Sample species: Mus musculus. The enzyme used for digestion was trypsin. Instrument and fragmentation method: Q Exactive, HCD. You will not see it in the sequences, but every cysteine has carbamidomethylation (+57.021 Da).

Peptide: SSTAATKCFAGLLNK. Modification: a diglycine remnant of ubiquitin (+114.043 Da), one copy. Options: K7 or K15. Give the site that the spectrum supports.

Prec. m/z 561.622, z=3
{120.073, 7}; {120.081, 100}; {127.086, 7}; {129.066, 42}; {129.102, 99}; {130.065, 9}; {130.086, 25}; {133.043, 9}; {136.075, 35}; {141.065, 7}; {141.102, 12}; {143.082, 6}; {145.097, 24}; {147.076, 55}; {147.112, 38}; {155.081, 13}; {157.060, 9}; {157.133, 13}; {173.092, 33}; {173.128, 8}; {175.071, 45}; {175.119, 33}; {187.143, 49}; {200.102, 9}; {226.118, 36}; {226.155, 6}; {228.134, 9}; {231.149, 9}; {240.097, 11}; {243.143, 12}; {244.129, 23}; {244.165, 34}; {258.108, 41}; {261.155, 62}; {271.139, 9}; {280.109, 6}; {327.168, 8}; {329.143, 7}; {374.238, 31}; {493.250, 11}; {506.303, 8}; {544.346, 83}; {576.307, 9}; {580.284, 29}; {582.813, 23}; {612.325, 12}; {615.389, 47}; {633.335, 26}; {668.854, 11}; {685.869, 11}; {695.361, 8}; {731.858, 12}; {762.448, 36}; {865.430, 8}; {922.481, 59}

Modification at K7 explains y5 at 544.346, y6 at 615.389 and y8 at 922.481; modification at K15 does not. The site is K7: SSTAATK(gg)CFAGLLNK.

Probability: 0.99
Fragment assignments: y1 (147.112), y2 (261.155), y3 (374.238), y4^2 (244.165), y5 (544.346), y6 (615.389), y7 (762.448), y8 (922.481), y9^2 (582.813), y10^2 (633.335), y11^2 (668.854), b2 (175.071), y1-H2O (129.102), y1-NH3 (130.086), y2-H2O (243.143), y2-NH3 (244.129), y12-H2O^2 (695.361), b2-H2O (157.060), b3-H2O (258.108), b4-H2O (329.143), a2 (147.076), internal-AG (129.066), internal-AA (143.082), internal-TA-CO (145.097), internal-TA-H2O (155.081), internal-TA (173.092), internal-LN (228.134), Imm-F (120.081), Imm-C(cam) (133.043)